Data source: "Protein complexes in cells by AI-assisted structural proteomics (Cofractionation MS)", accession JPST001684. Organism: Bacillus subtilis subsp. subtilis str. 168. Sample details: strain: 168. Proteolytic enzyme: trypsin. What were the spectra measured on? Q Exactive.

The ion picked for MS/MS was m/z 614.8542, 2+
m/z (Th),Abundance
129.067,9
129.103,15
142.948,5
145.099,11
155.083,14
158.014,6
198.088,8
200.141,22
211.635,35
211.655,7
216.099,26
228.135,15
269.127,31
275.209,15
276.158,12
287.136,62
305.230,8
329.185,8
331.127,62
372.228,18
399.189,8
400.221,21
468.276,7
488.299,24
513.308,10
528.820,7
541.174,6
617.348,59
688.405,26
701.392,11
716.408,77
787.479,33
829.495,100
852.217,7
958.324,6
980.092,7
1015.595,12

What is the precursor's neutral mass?
The calculation (m/z − 1.00728) × 2 returns 1227.694 Da.

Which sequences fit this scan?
{"ATNILVEGQRK": 0.99}

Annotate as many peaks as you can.
y1-H2O+ at 129.103; a2+ at 145.099; b2-H2O+ at 155.083; int. TN-H2O at 198.088; int. NI-CO at 200.141; int. TN at 216.099; int. NI at 228.135; b3-H2O+ at 269.127; b3+ at 287.136; int. TNI at 329.185; a4+ at 372.228; b4+ at 400.221; y4+ at 488.299; b5+ at 513.308; y9++ at 528.820; y5+ at 617.348; y6+ at 716.408; y7+ at 829.495

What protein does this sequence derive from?
Uncharacterized metallophosphoesterase-like protein YydB (yydB, Q45600), residues 117 to 127.

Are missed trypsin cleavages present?
The missed-cleavage count is 1, with no cut after R10.

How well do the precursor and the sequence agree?
Taking 614.8540 as the calculated m/z, the error equals +0.3 ppm.

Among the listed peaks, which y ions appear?
y4, y5, y6, y7 and y9.